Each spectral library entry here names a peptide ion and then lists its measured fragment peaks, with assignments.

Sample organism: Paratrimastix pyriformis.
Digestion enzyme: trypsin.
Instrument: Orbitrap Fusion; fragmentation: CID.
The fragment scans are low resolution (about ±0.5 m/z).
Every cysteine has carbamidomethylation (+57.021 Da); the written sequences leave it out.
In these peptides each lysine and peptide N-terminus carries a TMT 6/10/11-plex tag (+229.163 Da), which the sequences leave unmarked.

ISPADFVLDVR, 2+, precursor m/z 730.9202
1306.8|2, 1305.8|3, 1304.8|3, 1303.8|2, 1302.8|1, 1286.8|4 (b10), 1231.7|2, 1187.9|100 (b9), 1187.3|8, 1186.6|1
1120.3|1, 1119.5|1 (y10 iso1), 1118.6|18 (y10), 1072.7|3 (b8), 1031.6|11 (y9), 959.5|5 (b7), 872.8|1, 860.4|7 (b6), 845.4|2, 749.3|1 (y6 iso1)
748.4|25 (y6), 721.9|4 (p-18^2), 718.8|2, 715.8|2, 714.4|1 (b5 iso1), 713.3|33 (b5), 712.5|2, 709.6|1, 641.7|1, 635.7|1
617.2|1, 599.3|3, 598.4|2, 528.5|2, 527.3|2, 480.2|2, 430.4|9 (b2), 402.3|1, 376.3|1, 343.3|8 (b1)
315.3|4 (a1), 275.0|2, 274.2|47 (y2), 257.1|2 (y2-17), 230.2|6
Confidence: 0.99

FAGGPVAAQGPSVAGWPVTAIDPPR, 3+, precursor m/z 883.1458
1683.0|17 (b16), 1440.0|11 (b14), 1368.8|20 (b13), 1280.8|41, 1279.8|34 (y12), 1210.7|15, 1209.8|21 (y11 iso1), 1208.8|54 (y11), 1152.7|21 (y10 iso1), 1151.6|24 (y10)
1140.6|12 (b22^2), 1086.6|30 (b10 iso1), 1085.6|35 (b10), 1083.1|53 (b21^2), 1029.6|30 (b9 iso1), 1028.5|45 (b9), 1014.6|15, 997.6|17, 966.5|77 (y9 iso1), 965.5|100 (y9)
940.3|14 (b18^2), 910.3|13 (y18^2), 901.4|16 (b8 iso1), 900.5|27 (b8), 872.2|15, 866.1|19, 862.3|14, 848.5|19, 847.8|20, 842.9|41
842.0|45 (b16^2), 836.9|11, 832.7|12, 830.5|15 (b7 iso1), 829.6|27 (b7), 828.3|17, 810.5|15 (y16^2), 808.1|11, 782.2|15 (y15^2), 769.3|13 (y7)
759.2|12, 758.4|35 (b6), 749.3|59 (b15^2), 720.6|96 (b14^2), 711.3|16, 684.7|20 (b13^2), 677.0|15, 675.9|84 (b13-18^2), 640.4|11 (y12^2), 627.1|11
626.3|25 (b12-18^2), 618.6|12, 597.7|16, 596.8|18, 592.1|11, 576.5|14 (y10^2), 562.2|12 (b4), 543.4|54 (b10^2), 505.2|12 (b3), 484.3|16 (y4)
483.5|19 (y9^2), 451.2|12, 376.3|11, 369.2|51 (y3)
Confidence: 0.99